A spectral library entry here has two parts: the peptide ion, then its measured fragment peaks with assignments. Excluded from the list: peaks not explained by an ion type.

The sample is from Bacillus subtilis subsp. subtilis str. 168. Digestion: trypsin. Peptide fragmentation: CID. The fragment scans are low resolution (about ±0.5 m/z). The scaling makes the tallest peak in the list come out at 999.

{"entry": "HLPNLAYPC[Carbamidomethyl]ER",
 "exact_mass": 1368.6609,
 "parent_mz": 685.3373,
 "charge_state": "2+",
 "Mz": [223.13,251.10,560.42,561.36,575.28,616.99,646.49,647.67,676.05,724.41,795.49,809.47,908.52,1066.54,1102.66,1119.61,1120.71],
 "rel_int": [77,234,82,102,26,55,35,16,98,58,52,70,17,17,20,999,147],
 "ion": ["a2","b2","y9++","y4","b5","y10++","b6","b6 isotope","p-H2O++","y5","y6","b7","y7","b9","y9-NH3","y9","y9 isotope"]}
Match confidence: 99%

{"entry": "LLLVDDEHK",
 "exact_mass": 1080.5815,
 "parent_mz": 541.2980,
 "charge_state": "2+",
 "Mz": [199.10,227.09,340.31,428.16,439.27,484.68,528.24,532.06,643.29,742.35,798.56,837.51,855.45,856.55,935.64],
 "rel_int": [202,248,91,635,45,190,72,397,341,540,47,59,999,34,45],
 "ion": ["a2","b2","b3","y7++","b4","y8++","y4","p-H2O++","y5","y6","b7","y7-H2O","y7","y7 isotope","b8"]}
Match confidence: 99%